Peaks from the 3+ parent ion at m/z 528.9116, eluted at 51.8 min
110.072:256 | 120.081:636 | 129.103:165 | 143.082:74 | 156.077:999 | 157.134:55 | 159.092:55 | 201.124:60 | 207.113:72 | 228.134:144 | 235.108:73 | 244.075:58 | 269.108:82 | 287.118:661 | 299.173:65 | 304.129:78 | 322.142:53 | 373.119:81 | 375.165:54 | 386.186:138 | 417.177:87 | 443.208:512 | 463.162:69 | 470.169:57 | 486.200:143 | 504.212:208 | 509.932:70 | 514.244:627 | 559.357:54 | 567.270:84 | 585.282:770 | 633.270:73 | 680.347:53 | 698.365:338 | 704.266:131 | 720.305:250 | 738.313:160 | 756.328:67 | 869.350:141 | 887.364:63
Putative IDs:
1) ESAFSFSMLAAGVMH (almost certain, 99%)
Molecular formula: C70H105N17O21S2
Bonds covered: 8 of 14
Source protein: Protein Wnt-10b (WNT10B, O00744)
Measured neutral mass: 1583.713 Da
Order taken from the database: E1-S7
Identified fragments:
- 156.077: y1
- 585.282: y6
- 287.118: y2
- 120.081: imm. F
- 514.244: y5
- 443.208: y4
- 698.365: y7
- 110.072: imm. H
- 504.212: b5-H2O
- 738.313: b7-H2O
- 228.134: int(AGV)
- 869.350: b8-H2O
- 386.186: y3
- 417.177: b4-H2O
- 269.108: y2-H2O
- 304.129: int(SFS-H2O)
- 143.082: int(AA)
- 235.108: int(FS)
- 207.113: int(FS-CO)
- 756.328: b7
- 299.173: int(AAGV)
- 887.364: b8
- 322.142: int(SFS)

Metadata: Sampled organism(s): Homo sapiens. The experiment used HCD for fragmentation.